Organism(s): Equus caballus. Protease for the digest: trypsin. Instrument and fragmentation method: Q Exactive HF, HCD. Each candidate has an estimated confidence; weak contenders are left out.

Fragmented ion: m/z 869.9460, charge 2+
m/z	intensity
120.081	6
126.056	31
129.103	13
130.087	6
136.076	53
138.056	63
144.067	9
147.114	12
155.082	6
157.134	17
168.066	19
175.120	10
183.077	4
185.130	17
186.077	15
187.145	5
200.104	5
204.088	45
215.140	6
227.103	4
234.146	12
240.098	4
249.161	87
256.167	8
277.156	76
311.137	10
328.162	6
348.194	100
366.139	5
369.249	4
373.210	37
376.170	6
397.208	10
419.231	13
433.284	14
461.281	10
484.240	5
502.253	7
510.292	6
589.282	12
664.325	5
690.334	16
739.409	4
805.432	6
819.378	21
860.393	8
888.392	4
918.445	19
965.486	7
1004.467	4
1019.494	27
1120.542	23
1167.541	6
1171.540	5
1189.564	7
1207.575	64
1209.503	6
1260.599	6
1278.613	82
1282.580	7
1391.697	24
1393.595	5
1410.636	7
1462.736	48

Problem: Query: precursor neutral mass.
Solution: From (m/z − 1.00728) × 2 we get 1737.877 Da.

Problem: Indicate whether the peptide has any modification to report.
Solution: Negative.

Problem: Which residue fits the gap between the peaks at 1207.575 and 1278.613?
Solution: A difference of 71.038 is observed; it matches alanine (A), residue mass 71.037.

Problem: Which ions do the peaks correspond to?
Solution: 147.114: y1+ +K, 373.210: y3+ +PE, 502.253: y4+ +E, 589.282: y5+ +S, 690.334: y6+ +T, 819.378: y7+ +E, 918.445: y8+ +V, 1019.494: y9+ +T, 1120.542: y10+ +T, 1207.575: y11+ +S, 1278.613: y12+ +A, 1391.697: y13+ +I, 1462.736: y14+ +A, 277.156: b2+ +YI, 348.194: b3+ +A, 461.281: b4+ +I, 129.103: y1-H2O+, 130.087: y1-NH3+, 484.240: y4-H2O+, 1189.564: y11-H2O+, 1260.599: y12-H2O+, 249.161: a2+, 433.284: a4+, 157.134: int IA-CO, 185.130: int IA, 227.103: int EP, 256.167: int AIA, 369.249: int IAIA, 136.076: Imm-Y

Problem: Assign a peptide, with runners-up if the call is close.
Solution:
1. YIAIASTTVETSEPEK | 0.99

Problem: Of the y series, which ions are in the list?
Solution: y1, y3, y4, y5, y6, y7, y8, y9, y10, y11, y12, y13 and y14.

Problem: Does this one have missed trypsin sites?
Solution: None.

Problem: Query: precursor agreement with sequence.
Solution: m/z calculated: 869.9409. Resulting error: +5.9 ppm.